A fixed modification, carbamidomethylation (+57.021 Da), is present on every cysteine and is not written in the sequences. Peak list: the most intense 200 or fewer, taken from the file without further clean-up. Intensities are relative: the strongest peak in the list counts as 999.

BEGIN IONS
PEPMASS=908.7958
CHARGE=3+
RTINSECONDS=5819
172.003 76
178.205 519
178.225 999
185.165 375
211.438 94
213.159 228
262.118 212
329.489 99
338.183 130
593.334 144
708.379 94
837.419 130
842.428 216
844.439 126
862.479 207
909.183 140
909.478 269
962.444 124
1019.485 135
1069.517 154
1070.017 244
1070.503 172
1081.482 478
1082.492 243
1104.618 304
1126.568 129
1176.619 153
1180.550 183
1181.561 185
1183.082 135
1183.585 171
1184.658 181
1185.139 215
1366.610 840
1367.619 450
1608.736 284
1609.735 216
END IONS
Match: VLFNITLDSIK(gg)GEVDEEDAALYR - near certain, 99%
Modifications: a diglycine remnant of ubiquitin on K11; Elemental formula: C120H190N30O42; Monoisotopic mass: 2723.3654 Da; Intensity explained: 55%; Measured neutral mass: 2723.366 Da
Ion assignments:
| m/z | ion |
|---|---|
| 1366.610 | y12 |
| 1081.482 | y9 |
| 1367.619 | y12 isotope |
| 185.165 | a2 |
| 1608.736 | y13 |
| 1070.017 | y18++ isotope |
| 1082.492 | y9 isotope |
| 213.159 | b2 |
| 1609.735 | y13 isotope |
| 262.118 | int. FN |
| 1181.561 | y10 isotope |
| 1180.550 | y10 |
| 1183.585 | y20++ isotope |
| 1069.517 | y18++ |
| 593.334 | y5 |
| 1183.082 | y20++ |
| 338.183 | y2 |
| 837.419 | y7 |
| 962.444 | y16++ |
| 708.379 | y6 |

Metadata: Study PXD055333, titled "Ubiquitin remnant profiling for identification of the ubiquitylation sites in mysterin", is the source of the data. Sample: Homo sapiens. Sample conditions: strain: HEK293T; material: cells; genotype: mysterin wild type overexpression; extract: K-ε-GG ubiquitin remnant peptide enrichment. The proteins were cleaved with trypsin. Spectra were acquired by HCD fragmentation; the instrument was Orbitrap Fusion Lumos.